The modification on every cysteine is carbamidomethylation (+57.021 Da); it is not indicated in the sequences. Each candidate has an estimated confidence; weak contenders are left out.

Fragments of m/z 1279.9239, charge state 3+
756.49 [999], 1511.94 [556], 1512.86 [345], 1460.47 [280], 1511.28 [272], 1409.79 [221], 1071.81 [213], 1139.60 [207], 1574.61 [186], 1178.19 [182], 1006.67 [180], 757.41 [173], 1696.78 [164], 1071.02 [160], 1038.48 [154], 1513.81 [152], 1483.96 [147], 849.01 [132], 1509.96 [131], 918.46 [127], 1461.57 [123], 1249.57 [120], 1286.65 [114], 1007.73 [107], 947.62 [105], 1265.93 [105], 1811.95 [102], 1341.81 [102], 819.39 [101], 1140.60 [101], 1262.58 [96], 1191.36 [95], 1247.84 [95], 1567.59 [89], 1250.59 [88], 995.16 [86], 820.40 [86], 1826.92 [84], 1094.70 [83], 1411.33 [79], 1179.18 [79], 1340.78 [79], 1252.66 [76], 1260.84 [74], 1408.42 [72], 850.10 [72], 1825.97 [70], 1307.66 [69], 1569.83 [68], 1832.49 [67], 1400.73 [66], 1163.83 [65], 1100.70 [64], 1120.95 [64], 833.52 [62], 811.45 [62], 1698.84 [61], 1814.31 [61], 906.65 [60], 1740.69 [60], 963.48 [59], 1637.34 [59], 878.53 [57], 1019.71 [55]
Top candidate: IYEGQVEVTGDEYNVESIDGQPGAFTCYLDAGLAR as its M+1 isotope, tentative or IYEGQVEVTGDEYN(+0.98)VESIDGQPGAFTCYLDAGLAR, doubtful or IYEGQVEVTGDEYNVESIDGQ(+0.98)PGAFTCYLDAGLAR, doubtful
From protein: Large ribosomal subunit protein uL18 (RPL5, P46777); Protein positions: 118-152; Protein's organism: Homo sapiens; Observed mass: 3836.750 Da (M+1 peak)
Peaks accounted for (first sequence):
y8	878.53
y9	1038.48
y10	1139.60
y11	1286.65
y14	1511.94
y14^2	756.49
y17	1811.95
y17^2	906.65
y19^2	1006.67
y26^2	1409.79
y27^2	1460.47
y28^2	1509.96
y29^2	1574.61
b7	819.39
b8	918.46
b16	1825.97
b21^2	1163.83
y16^2 or b15^2	849.01
y20^2 or b19^2	1071.02
y16 or b15	1696.78
y10 M+1	1140.60
y14 M+1	1512.86
b16 M+1	1826.92

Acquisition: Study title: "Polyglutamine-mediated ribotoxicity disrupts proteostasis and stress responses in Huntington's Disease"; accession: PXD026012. Species in the dataset: Homo sapiens and Mus musculus. The sample: method: CID, ion trap MS/MS peak list (MaxQuant). Proteolytic enzyme: trypsin. Fragment masses are of low resolution, good to about 0.5 m/z.